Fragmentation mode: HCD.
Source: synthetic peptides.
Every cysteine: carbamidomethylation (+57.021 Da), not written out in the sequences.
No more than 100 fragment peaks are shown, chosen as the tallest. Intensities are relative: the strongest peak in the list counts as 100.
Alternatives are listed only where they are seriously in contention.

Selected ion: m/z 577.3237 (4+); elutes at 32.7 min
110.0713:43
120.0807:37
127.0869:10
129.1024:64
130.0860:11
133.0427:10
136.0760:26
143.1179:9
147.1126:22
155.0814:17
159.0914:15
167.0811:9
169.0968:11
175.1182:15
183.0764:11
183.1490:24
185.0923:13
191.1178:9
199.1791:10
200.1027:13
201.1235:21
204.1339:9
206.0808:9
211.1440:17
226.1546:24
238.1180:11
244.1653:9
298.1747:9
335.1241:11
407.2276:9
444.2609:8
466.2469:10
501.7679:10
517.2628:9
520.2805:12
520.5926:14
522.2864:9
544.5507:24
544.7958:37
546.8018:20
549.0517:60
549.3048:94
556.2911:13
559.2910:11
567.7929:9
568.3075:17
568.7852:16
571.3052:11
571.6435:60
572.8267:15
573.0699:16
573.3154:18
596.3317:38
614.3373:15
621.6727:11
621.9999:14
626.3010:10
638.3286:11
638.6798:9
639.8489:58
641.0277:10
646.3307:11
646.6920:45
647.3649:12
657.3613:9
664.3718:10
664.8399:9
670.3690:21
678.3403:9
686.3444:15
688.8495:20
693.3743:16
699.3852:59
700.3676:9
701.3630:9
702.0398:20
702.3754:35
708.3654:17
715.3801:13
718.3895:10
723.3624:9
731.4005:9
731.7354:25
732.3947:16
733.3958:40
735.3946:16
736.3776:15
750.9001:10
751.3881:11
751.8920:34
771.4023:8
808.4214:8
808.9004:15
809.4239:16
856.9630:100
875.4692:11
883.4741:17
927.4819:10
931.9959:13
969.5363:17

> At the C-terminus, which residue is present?
Arginine, written R.

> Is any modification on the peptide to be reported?
The answer is no.

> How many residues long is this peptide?
It has 22 residues.

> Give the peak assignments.
y1 +R: 175.12
y10^2+: 546.80
y11^2+ +V: 596.33
y12^2+ +S: 639.85
y14^2+ +SH: 751.89
y16^2+ +PI: 856.96
y16^3+: 571.64
y17^3+ +K: 614.34
y18^2+ +P: 969.54
y18^3+: 646.69
y19^3+ +A: 670.37
y20^3+ +S: 699.39
y21^3+ +P: 731.74
y21^4+: 549.05
b2 +LP: 211.14
b3 +S: 298.17
b11-H2O^2+: 549.30
a2: 183.15
precursor-H2O^4+: 572.83
precursor-NH3^4+: 573.07
PS-H2O internal: 167.08
AP internal: 169.10
PS internal: 185.09
IS internal: 201.12
PK internal: 226.15
Imm-H: 110.07
Imm-F: 120.08
precursor-NH3^4+ iso1: 573.32

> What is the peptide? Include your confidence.
1. LPSAPKPISHSVSSVNLRFGGR [0.99]